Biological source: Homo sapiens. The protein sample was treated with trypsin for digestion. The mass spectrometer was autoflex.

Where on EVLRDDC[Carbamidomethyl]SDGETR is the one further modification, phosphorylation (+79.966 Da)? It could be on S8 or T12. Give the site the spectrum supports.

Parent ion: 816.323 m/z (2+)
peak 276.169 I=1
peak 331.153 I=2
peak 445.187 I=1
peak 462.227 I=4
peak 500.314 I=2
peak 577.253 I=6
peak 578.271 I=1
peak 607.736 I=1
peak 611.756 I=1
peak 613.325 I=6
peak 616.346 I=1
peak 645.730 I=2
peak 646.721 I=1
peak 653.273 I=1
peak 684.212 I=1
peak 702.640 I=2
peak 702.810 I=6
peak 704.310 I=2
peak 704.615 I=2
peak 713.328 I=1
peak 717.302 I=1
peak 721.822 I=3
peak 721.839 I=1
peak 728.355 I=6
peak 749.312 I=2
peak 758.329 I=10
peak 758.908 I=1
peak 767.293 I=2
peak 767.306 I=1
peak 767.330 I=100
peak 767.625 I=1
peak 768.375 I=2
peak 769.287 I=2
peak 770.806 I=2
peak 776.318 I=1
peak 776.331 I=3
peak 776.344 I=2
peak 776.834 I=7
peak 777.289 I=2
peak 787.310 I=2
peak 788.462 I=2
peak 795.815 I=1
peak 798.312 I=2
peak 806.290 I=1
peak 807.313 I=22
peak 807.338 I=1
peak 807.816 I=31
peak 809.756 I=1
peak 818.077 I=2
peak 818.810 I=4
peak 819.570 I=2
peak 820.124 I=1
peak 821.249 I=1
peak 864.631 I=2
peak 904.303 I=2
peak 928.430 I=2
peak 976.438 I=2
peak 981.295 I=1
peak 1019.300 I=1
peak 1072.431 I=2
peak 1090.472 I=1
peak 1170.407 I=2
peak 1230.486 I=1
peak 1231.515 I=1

Placement on S8 fits y4 at 462.227, y5 at 577.253 and b9 at 1170.407; placement on T12 does not. EVLRDDC[Carbamidomethyl]S[Phospho]DGETR, with S8 as the site.

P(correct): 0.99
Identified fragments: {"y2": 276.169, "y4": 462.227, "y5": 577.253, "b5": 613.325, "y10^2+": 645.730, "y11-98^2+": 653.273, "y12-98^2+": 702.810, "b6": 728.355, "parent-98^2+": 767.330, "parent-18^2+": 807.313, "parent-17^2+": 807.816, "y8": 1019.300, "b9-98": 1072.431, "b9": 1170.407}